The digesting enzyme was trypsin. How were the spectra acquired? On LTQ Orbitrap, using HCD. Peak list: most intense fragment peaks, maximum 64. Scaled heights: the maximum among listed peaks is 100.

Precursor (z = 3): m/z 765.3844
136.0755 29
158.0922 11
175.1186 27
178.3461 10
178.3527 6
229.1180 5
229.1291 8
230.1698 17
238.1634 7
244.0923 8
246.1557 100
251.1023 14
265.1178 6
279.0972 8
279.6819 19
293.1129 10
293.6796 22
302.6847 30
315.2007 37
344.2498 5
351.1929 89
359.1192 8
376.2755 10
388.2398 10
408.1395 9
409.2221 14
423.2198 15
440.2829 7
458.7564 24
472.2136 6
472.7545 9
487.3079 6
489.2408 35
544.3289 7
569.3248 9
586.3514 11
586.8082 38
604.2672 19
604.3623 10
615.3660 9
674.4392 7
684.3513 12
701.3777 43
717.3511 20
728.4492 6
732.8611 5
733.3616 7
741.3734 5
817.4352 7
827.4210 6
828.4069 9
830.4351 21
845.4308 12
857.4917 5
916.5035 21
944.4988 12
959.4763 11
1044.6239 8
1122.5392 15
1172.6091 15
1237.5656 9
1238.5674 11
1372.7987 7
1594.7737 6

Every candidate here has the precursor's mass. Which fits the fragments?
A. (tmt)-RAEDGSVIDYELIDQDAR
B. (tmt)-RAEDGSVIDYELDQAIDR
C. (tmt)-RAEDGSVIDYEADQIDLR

Candidate A: (tmt)-RAEDGSVIDYELIDQDAR.

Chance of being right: 0.99
Identified fragments:
- imm(Y), 136.0755
- y1-NH3+, 158.0922
- y1+, 175.1186
- internal ID, 229.1180
- y2-NH3+, 229.1291
- tag ion, 230.1698
- internal DQ, 244.0923
- y2+, 246.1557
- internal DY-CO, 251.1023
- internal YE-CO, 265.1178
- internal DY, 279.0972
- internal YE, 293.1129
- b3++, 293.6796
- b4++, 351.1929
- internal DQD, 359.1192
- internal DYE, 408.1395
- b6++, 423.2198
- b2-NH3+, 440.2829
- y4-NH3+, 472.2136
- b7++, 472.7545
- y4+, 489.2408
- b3-NH3+, 569.3248
- b3+, 586.3514
- b9++, 586.8082
- y5+, 604.2672
- b4-NH3+, 684.3513
- b4+, 701.3777
- y6+, 717.3511
- b11++, 732.8611
- b11++ isotope, 733.3616
- b5-NH3+, 741.3734
- a6+, 817.4352
- b6-H2O+, 827.4210
- b6-NH3+, 828.4069
- y7+, 830.4351
- b6+, 845.4308
- a7+, 916.5035
- b7+, 944.4988
- y8+, 959.4763
- y9+, 1122.5392
- b9+, 1172.6091
- y10+, 1237.5656
- y10+ isotope, 1238.5674